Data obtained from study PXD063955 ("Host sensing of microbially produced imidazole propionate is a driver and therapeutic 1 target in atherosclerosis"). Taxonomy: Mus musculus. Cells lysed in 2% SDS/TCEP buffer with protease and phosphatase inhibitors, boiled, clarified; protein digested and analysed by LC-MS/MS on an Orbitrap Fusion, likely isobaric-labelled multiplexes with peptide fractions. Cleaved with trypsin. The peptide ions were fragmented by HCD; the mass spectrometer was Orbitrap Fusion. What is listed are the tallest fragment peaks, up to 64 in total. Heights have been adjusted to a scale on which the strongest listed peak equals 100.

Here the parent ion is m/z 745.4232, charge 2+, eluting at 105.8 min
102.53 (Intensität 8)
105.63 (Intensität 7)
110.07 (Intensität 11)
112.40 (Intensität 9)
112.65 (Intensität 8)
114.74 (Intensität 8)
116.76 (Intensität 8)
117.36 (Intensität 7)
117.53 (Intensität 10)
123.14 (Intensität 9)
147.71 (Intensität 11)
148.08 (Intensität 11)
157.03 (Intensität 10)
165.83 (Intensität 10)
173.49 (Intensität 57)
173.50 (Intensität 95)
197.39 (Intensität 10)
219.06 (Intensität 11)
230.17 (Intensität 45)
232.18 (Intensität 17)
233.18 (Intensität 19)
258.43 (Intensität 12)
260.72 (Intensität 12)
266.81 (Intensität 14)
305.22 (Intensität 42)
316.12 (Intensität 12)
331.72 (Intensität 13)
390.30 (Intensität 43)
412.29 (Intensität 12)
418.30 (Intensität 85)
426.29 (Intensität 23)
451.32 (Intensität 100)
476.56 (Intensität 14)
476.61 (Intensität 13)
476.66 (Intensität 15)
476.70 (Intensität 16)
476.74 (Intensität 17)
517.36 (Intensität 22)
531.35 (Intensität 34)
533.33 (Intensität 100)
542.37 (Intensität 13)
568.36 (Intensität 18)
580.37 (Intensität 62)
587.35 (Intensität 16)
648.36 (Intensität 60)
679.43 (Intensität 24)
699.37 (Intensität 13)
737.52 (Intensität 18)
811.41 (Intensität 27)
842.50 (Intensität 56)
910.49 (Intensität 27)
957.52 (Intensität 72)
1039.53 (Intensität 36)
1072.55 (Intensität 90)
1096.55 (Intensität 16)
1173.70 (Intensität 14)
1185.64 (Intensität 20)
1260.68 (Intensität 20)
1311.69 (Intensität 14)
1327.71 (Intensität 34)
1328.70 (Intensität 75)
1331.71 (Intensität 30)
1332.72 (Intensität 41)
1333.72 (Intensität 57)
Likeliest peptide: [TMTpro]-IN[Deamidated]DYVEK[TMTpro], confident, 99%
Calculated mass: 1488.8321 Da
Intensity explained: 45%
Bonds covered: 6 of 6
Stretches of unproven order: none
Explained peaks:
| m/z | ion |
|---|---|
| 451.32 | y1 |
| 580.37 | y2 |
| 679.43 | y3 |
| 842.50 | y4 |
| 957.52 | y5 |
| 1072.55 | y6 |
| 418.30 | b1 |
| 533.33 | b2 |
| 648.36 | b3 |
| 811.41 | b4 |
| 910.49 | b5 |
| 1039.53 | b6 |
| 390.30 | a1 |
| 305.22 | intact tag |